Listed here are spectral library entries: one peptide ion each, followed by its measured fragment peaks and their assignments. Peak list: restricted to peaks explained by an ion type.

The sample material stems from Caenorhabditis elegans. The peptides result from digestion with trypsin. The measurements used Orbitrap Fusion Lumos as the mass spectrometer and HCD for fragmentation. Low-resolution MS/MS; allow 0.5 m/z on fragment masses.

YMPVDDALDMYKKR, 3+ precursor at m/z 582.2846
    267.13/3575 a2
    295.15/733 b2
    431.32/275 y3
    484.45/5972 y12+++
    512.72/325 y8++
    570.46/867 y9++
    628.08/4091 y10++
    677.51/1995 y11++
    726.11/10000 y12++
    840.40/936 y6
    953.44/440 y7
    1024.57/380 y8
    1139.54/294 y9
    1254.54/852 y10
    1255.47/554 y10 M+1
    1353.79/280 y11
Probability: 0.99

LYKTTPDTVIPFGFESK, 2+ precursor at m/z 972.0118
    234.23/1791 y2
    249.14/1197 a2
    277.03/1089 b2
    345.07/575 y3-H2O
    405.31/1382 b3
    506.31/1534 b4
    567.19/776 y5
    579.36/1040 a5
    589.39/2902 b5-H2O
    607.40/2506 b5
    608.51/796 b5 M+1
    793.43/732 y7-H2O
    794.27/850 y7-NH3
    811.40/10000 y7
    924.28/918 y8
    1336.59/2771 y12
Probability: 0.99

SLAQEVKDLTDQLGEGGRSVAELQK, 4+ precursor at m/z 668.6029
    201.15/1804 b2
    272.19/573 b3
    275.27/320 y2
    400.20/312 b4
    529.26/447 b5
    610.30/540 b6-H2O
    616.04/5088 y12++
    664.78/1042 b12++
    672.50/2632 y13++
    715.16/851 y20+++
    736.57/1698 y14++
    738.42/360 b7-H2O
    752.19/1071 y21-H2O+++
    793.98/1132 y15++
    800.99/1566 y22+++
    824.65/10000 y23+++
    844.47/981 y16++
    958.40/1227 y18++
    984.55/508 b9
    1022.74/715 y19++
Probability: 0.99

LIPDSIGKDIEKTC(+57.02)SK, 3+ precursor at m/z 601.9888
    227.22/764 b2
    433.36/226 y7++
    495.29/337 y4
    520.77/865 y14-H2O+++
    526.81/9238 b10++ or y14+++
    623.44/286 y5
    640.04/370 y11++
    683.56/2181 y12++
    732.13/271 y13-H2O++
    741.04/1538 y13++
    752.26/251 y6
    780.65/927 y14-H2O++
    789.59/10000 y14++
    980.40/217 y8
    981.45/118 y8 M+1
    1165.73/311 y10
Probability: 0.99